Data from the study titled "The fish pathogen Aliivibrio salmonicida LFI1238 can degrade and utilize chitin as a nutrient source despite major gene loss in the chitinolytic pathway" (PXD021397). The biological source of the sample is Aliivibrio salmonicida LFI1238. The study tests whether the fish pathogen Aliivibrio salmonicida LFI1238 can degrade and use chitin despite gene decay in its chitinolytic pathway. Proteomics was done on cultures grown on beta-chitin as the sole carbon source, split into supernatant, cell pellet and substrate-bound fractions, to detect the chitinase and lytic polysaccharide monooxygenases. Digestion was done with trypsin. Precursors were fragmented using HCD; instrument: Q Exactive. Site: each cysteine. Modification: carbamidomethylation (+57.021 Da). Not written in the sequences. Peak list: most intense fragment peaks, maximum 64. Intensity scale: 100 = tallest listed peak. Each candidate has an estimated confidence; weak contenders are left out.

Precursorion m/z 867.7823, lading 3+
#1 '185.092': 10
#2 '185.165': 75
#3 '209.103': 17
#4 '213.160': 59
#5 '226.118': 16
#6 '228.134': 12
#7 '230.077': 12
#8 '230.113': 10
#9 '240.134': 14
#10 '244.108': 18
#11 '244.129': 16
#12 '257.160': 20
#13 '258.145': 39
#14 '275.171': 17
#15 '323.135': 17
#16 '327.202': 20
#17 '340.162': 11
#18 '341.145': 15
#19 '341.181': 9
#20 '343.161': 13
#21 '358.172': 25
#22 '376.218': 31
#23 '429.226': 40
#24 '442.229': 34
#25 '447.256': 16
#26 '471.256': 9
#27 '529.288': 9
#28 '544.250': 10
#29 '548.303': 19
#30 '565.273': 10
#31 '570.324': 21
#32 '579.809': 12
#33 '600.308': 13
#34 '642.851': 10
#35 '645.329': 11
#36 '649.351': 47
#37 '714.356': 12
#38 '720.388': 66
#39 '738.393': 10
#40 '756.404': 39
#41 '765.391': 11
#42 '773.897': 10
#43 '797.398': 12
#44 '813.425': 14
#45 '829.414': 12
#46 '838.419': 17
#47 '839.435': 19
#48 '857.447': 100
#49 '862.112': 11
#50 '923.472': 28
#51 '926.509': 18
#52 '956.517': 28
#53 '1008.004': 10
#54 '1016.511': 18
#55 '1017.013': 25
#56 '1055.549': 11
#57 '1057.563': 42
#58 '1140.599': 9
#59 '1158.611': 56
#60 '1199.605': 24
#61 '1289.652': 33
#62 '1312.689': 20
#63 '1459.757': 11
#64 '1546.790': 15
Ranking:
* VLNDKWGIESGLMTTVHATTATQK (99%)
Modified residues: none; Chemical formula: C113H185N31O37S; Theoretical neutral mass: 2600.3268 Da; Bond coverage: 21 of 23; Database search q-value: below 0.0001; Source protein: Glyceraldehyde-3-phosphate dehydrogenase (gap, B6ENP0); Taxon: Aliivibrio salmonicida; Neutral mass: 2600.325 Da; Order taken from the database: V1-L2, Q23-K24
Fragment matches:
* 275.171 = y2
* 376.218 = y3
* 447.256 = y4
* 548.303 = y5
* 649.351 = y6
* 720.388 = y7
* 857.447 = y8
* 429.226 = y8++
* 956.517 = y9
* 1057.563 = y10
* 529.288 = y10++
* 1158.611 = y11
* 579.809 = y11++
* 1289.652 = y12
* 645.329 = y12++
* 1459.757 = y14
* 1546.790 = y15
* 773.897 = y15++
* 838.419 = y16++
* 923.472 = y18++
* 1016.511 = y19++
* 213.160 = b2
* 327.202 = b3
* 442.229 = b4
* 570.324 = b5
* 756.404 = b6
* 813.425 = b7
* 926.509 = b8
* 1055.549 = b9
* 1199.605 = b11
* 600.308 = b11++
* 1312.689 = b12
* 257.160 = y2-H2O
* 258.145 = y2-NH3
* 839.435 = y8-H2O
* 1140.599 = y11-H2O
* 765.391 = y15-NH3++
* 829.414 = y16-H2O++
* 1008.004 = y19-NH3++
* 738.393 = b6-H2O
* 185.165 = a2
* 862.112 = p-NH3+++
* 209.103 = int. HA
* 228.134 = int. LN
* 230.077 = int. ND
* 230.113 = int. TQ
* 244.108 = int. WG
* 244.129 = int. DK
* 343.161 = int. LND
* 358.172 = int. NDK
* 471.256 = int. LNDK
* 544.250 = int. NDKW
* 1017.013 = y19++ iso1